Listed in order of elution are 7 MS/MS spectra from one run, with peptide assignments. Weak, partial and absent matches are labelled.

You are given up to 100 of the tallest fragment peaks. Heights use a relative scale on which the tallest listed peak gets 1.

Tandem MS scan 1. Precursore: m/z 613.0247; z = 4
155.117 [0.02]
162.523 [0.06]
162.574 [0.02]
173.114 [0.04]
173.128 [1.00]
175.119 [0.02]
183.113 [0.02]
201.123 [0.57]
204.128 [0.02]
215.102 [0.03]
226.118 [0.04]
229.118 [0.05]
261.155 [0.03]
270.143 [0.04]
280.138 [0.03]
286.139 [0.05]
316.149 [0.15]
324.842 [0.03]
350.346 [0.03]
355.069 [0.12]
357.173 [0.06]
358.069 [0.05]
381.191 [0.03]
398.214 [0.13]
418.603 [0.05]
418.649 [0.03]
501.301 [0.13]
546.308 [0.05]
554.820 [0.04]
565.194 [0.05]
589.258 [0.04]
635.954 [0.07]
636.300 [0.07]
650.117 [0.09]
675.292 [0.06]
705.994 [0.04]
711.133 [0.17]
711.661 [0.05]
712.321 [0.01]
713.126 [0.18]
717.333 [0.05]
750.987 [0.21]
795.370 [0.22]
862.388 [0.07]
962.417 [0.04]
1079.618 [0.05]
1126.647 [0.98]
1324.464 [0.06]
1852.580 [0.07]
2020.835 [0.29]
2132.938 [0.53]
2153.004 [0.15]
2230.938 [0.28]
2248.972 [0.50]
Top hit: TVDLGAAAHYTGDKSS[Phospho]PNADHNK
Confidence in the match: more likely than not, 70%
Alternatives: TVDLGAAAHYTGDKS[Phospho]SPNADHNK [less likely, 15%]
From protein: Clathrin interactor 1-like (LOC113063888, A0A6P6M1V7)
Position in protein: 294-316
Identified fragments (best match): a2+ 173.128, b2+ 201.123, y21+ 2248.972, y19+ 2020.835, y21-H2O+ 2230.938, y7+ 795.370, b3+ 316.149, y3+ 398.214, y16-H3PO4++ 862.388, internal-DLG 286.139, internal-DL 229.118, y10++ 589.258, internal-VD 215.102, y2+ 261.155, y3-NH3+ 381.191, internal-AAH 280.138, b2-H2O+ 183.113

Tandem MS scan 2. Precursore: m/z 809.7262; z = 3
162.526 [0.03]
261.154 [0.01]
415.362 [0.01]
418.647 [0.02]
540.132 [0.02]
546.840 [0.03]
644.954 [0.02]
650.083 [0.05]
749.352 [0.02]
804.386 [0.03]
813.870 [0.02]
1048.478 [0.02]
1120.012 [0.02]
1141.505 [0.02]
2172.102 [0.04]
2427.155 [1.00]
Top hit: RQAQQERDELQDEINNQANK
Confidence in the match: about even, 60%
Identified fragments: prec+ 2427.155, b12++ 749.352, b17++ 1048.478, b13++ 813.870, y2+ 261.154

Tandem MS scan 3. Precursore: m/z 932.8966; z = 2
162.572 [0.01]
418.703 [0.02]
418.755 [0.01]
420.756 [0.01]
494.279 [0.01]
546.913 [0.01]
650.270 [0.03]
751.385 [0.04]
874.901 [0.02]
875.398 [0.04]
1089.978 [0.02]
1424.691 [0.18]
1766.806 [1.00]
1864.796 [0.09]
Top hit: GSES[Phospho]PNSFLDQEYRR
Confidence in the match: about even, 50%
Alternatives: GS[Phospho]ESPNSFLDQEYRR [less likely, 10%]
Identified fragments (best match): y11+ 1424.691, prec+ 1864.796, y5+ 751.385, y3+ 494.279

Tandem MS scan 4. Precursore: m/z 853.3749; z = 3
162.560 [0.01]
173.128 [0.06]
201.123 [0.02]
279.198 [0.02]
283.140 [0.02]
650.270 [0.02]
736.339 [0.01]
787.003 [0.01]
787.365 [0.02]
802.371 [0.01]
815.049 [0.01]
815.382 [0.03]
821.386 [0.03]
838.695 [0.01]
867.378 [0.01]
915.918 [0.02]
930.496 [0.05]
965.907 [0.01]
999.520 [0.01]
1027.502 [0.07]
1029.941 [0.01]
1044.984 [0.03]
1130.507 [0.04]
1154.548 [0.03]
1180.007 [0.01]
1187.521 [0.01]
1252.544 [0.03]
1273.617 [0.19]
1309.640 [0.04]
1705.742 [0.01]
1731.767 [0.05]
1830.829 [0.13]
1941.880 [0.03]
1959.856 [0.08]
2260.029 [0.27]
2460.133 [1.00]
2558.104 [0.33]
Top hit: TVGDKEVEMES[Phospho]PMDEEDLIRR
Confidence in the match: highly likely, 90%
Molecular formula: C101H169N28O43PS2
Share of listed intensity explained: 49%
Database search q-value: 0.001
Order taken from the database: T1-V2, G3-S11, P12-D14, E15-D17, L18-R21
Identified fragments: prec+ 2558.104, y19-H3PO4+ 2260.029, y10+ 1273.617, y15-H3PO4+ 1830.829, y16-H3PO4+ 1959.856, y8-H2O+ 1027.502, a2+ 173.128, y14-H3PO4+ 1731.767, y7+ 930.496, y19-H3PO4++ 1130.507, b2+ 201.123, y4++ 279.198, y15-H3PO4++ 915.918, b11-H3PO4+ 1187.521, y12-H3PO4++ 736.339

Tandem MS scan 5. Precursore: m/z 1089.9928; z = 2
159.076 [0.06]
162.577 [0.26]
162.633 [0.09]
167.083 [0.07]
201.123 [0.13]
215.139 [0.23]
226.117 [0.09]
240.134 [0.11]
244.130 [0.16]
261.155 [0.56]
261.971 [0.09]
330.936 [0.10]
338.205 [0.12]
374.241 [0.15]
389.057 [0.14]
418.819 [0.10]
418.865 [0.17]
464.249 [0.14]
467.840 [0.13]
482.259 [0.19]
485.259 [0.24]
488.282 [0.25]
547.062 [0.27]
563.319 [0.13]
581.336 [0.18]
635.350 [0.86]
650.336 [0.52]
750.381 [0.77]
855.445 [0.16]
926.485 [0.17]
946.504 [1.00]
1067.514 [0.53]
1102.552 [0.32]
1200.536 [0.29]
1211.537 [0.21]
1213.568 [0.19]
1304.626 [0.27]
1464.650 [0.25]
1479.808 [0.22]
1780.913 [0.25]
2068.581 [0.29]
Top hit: EILGSVC[Carbamidomethyl]GYSS[Phospho]PVDFNINK
Confidence in the match: more likely than not, 70%
Alternatives: EILGSVC[Carbamidomethyl]GYS[Phospho]SPVDFNINK [less likely, 20%]
Identified fragments (best match): y8+ 946.504, y5+ 635.350, y6+ 750.381, y2+ 261.155, y10-H3PO4+ 1102.552, y10+ 1200.536, y4+ 488.282, a2+ 215.139, b5-H2O+ 482.259, b6-H2O+ 581.336, y2-NH3+ 244.130, y3+ 374.241, b3-H2O+ 338.205

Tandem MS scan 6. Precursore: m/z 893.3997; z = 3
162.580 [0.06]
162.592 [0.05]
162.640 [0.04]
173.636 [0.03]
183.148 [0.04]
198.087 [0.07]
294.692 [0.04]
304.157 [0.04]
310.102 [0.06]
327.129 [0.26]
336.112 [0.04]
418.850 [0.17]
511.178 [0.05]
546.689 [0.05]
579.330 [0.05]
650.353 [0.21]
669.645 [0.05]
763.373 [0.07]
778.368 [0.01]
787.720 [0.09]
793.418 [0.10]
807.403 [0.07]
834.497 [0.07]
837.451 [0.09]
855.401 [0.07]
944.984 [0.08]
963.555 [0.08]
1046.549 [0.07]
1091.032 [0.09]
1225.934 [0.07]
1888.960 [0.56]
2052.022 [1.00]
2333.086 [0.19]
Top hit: DS[Phospho]SQEYTDSTGIDVHEFLVNTLK
Confidence in the match: about even, 50%
Alternatives: DSS[Phospho]QEYTDSTGIDVHEFLVNTLK [less likely, 35%]
Identified fragments (best match): y18+ 2052.022, y17+ 1888.960, y14++ 793.418, y19++ 1091.032, y17++ 944.984, y8+ 963.555, y7+ 834.497

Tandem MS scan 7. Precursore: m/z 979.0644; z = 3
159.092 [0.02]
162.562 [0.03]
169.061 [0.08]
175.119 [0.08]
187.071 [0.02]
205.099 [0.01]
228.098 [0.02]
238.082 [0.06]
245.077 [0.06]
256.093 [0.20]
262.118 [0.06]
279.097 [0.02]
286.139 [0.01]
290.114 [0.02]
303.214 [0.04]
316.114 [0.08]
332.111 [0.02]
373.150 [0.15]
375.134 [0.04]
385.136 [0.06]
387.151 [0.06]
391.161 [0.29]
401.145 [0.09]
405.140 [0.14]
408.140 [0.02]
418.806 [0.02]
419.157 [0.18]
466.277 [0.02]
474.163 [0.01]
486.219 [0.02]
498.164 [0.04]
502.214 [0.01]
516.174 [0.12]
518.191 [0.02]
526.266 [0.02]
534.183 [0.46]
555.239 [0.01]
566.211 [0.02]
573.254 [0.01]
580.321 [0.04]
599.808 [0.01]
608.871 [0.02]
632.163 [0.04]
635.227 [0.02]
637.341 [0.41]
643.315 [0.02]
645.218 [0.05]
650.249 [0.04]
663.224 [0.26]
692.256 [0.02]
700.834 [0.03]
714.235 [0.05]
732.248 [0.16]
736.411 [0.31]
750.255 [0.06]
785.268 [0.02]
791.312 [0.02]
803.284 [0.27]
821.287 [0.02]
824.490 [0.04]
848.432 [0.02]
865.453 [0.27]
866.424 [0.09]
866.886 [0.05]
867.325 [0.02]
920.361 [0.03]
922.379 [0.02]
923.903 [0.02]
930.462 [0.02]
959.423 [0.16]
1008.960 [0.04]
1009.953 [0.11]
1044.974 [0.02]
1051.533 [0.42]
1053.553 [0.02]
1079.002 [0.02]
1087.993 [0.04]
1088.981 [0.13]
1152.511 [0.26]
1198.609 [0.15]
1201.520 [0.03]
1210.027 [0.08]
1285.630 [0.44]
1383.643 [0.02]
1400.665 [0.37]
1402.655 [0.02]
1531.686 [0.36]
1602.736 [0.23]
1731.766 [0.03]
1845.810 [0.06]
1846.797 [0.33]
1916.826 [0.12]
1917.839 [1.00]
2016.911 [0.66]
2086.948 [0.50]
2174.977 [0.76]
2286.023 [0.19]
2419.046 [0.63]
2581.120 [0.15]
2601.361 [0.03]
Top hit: [Acetyl]-SGS[Phospho]YDESAVADEAMDSFWEVGNYKR
Confidence in the match: highly likely, 95%
Molecular formula: C123H176N31O49PS
Share of listed intensity explained: 73%
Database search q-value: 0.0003
From protein: Protein kinase C and casein kinase substrate in neurons protein 1-like (LOC113068664, A0A6P6MKL2)
Position in protein: 2-26
Order taken from the database: S1-G2, S3-Y4, S7-A8
Identified fragments: y16+ 1917.839, y19+ 2174.977, y17+ 2016.911, y21+ 2419.046, b5-H3PO4+ 534.183, y10+ 1285.630, y8+ 1051.533, y5+ 637.341, y11+ 1400.665, y12+ 1531.686, y15+ 1846.797, y6+ 736.411, y7+ 865.453, b6-H3PO4+ 663.224, y20++ 1152.511, y13+ 1602.736, b3-H3PO4+ 256.093, y20-H2O+ 2286.023, b4-H3PO4+ 419.157, y16++ 959.423, y9+ 1198.609, y21++ 1210.027, y1+ 175.119, internal-ADE 316.114, b2-H2O+ 169.061, internal-ADEA 387.151, b7-H3PO4+ 750.255, internal-DE 245.077, y4+ 580.321, y17++ 1008.960, b5+ 632.163, y2+ 303.214, y19++ 1087.993, y21-NH3++ 1201.520, y14+ 1731.766, b9-H3PO4+ 920.361, y11++ 700.834, y8++ 526.266, y10++ 643.315, b8-H3PO4+ 821.287, y11-NH3+ 1383.643, internal-YD 279.097, y3+ 466.277, b2+ 187.071, y15++ 923.903, internal-YDE 408.140, W immonium 159.092, y7-NH3+ 848.432, internal-DES 332.111, y9++ 599.808, internal-VAD 286.139

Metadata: Source species: Carassius carassius. Proteolytic enzyme: trypsin. Spectra were acquired on Q Exactive.